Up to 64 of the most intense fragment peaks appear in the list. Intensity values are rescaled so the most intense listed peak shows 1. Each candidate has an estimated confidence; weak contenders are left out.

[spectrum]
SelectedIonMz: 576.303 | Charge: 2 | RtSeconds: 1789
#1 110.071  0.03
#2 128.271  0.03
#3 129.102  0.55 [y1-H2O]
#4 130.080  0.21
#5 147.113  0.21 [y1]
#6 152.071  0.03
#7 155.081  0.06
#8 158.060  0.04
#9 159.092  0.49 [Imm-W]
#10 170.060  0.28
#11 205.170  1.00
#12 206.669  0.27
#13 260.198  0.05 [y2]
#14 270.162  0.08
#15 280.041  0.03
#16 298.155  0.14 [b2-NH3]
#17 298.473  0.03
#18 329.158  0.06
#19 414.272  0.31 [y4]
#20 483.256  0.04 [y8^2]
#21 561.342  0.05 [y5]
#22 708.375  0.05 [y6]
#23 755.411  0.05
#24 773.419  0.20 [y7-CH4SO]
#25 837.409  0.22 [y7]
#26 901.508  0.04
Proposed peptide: WKEM(ox)FPGIK
ID confidence: 99%
Mods: oxidation on M4; Explained intensity: 51%; Backbone bonds with an ion: 7 of 8; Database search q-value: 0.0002; Protein match: Toprim domain-containing protein (PF1867, Q8TZW0); Position in protein: 196-204; Species: Pyrococcus furiosus; Measured neutral mass: 1150.591 Da; Stretches of unproven order: P6-G7

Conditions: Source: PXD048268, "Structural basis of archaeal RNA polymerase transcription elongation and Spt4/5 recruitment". organism=Pyrococcus furiosus. The digesting enzyme was trypsin. Instrument used: Q Exactive HF.